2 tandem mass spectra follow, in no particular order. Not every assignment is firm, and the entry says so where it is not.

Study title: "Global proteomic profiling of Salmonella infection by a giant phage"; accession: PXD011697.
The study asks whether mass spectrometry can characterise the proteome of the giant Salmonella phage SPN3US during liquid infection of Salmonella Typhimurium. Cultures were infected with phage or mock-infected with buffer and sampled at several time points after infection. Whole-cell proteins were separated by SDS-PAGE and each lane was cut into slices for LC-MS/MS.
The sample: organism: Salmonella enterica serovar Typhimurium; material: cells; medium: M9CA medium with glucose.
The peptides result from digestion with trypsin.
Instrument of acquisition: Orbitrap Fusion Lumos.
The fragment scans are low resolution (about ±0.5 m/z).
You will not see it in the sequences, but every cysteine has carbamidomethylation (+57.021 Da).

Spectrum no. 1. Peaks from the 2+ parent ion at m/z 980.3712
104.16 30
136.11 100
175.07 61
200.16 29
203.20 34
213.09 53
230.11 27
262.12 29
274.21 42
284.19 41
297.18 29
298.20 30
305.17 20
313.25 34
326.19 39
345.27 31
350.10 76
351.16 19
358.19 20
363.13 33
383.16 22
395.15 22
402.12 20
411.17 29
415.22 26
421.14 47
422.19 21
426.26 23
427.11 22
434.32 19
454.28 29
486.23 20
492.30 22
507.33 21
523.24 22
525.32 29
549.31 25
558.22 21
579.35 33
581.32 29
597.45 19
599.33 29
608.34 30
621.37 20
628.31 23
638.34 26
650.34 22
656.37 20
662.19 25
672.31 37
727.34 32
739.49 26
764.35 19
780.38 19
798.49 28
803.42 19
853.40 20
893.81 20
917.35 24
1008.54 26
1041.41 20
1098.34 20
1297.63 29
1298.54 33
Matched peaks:
- y2 +M[Oxidation]M, 297.18
- y4 +GG, 411.17
- y5 +M[Oxidation], 558.22
- y7 +GG, 672.31
- y8 +M, 803.42
- y10 +GG, 917.35
- b2 +SD, 203.20
- b3 +A, 274.21
- b5 +PD, 486.23
- b6 +L, 599.33
- b7 +G, 656.37
- b8 +A, 727.34
- b9 +A, 798.49
- b6-H2O, 581.32
- b7-H2O, 638.34
- b9-H2O, 780.38
- a2, 175.07
- a7, 628.31
- M immonium, 104.16
Peptide: SDAPDLGAAGGMGGMGGM[Oxidation]GGM[Oxidation]M, probability 0.80; else SDAPDLGAAGGMGGMGGM[Oxidation]GGMM[Oxidation], probability 0.10; else SDAPDLGAAGGMGGMGGMGGM[Oxidation]M[Oxidation], probability 0.05
Positional isomers that this scan does not fully resolve.
Precursor neutral mass: 1958.728 Da

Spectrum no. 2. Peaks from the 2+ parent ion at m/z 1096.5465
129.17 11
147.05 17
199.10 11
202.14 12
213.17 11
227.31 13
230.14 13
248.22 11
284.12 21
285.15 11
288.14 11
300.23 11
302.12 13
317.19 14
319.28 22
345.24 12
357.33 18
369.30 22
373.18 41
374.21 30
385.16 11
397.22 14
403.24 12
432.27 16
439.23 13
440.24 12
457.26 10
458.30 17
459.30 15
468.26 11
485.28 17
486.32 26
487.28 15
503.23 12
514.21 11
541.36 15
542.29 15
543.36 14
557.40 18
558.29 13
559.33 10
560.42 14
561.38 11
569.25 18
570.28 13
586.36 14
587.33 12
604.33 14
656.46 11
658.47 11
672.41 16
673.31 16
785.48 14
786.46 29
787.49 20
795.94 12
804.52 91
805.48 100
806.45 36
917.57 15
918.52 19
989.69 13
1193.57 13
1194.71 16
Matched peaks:
- y1 +K, 147.05
- y2 +T, 248.22
- y3 +A, 319.28
- y4 +L, 432.27
- y5 +Q, 560.42
- y7 +PF, 804.52
- y8 +I, 917.57
- b2 +SN, 202.14
- b3 +D, 317.19
- b4 +G, 374.21
- b5 +E, 503.23
- b6 +T, 604.33
- y1-H2O, 129.17
- y2-H2O, 230.14
- b5-H2O, 485.28
Peptide: SNDGETPEGIGFAIPFQLATK, probability 0.50; else SNDGETPEGLGFAIPFQLATK, probability 0.50
The sequence fits with Ile and with Leu.
Precursor neutral mass: 2191.078 Da